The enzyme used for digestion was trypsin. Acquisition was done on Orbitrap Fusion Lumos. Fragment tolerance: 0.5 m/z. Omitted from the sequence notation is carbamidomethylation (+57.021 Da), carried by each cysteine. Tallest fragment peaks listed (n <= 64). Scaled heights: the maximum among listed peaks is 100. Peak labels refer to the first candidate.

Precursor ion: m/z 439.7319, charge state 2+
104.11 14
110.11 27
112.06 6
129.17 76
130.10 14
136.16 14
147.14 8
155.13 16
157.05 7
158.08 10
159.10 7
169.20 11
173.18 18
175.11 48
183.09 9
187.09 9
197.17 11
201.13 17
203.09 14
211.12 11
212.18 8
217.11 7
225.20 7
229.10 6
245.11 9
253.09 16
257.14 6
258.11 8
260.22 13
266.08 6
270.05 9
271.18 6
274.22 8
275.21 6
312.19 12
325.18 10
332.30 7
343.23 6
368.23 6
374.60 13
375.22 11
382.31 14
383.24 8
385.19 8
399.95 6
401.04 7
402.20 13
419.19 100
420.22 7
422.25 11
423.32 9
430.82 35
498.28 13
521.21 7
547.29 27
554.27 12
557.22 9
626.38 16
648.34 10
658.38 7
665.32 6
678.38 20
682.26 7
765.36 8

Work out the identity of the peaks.
175.11 y1 +R; 419.19 y3 +PF; 547.29 y4 +K; 274.22 y4++; 678.38 y5 +M; 375.22 y6++ +A; 201.13 b2 +EA; 557.22 b5 +MKP; 157.05 y1-H2O; 158.08 y1-NH3; 402.20 y3-NH3; 183.09 b2-H2O; 173.18 a2; 430.82 parent-H2O++; 104.11 imm. M; 420.22 y3 M+1

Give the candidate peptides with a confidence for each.
EAMKPFR
Match probability: 99%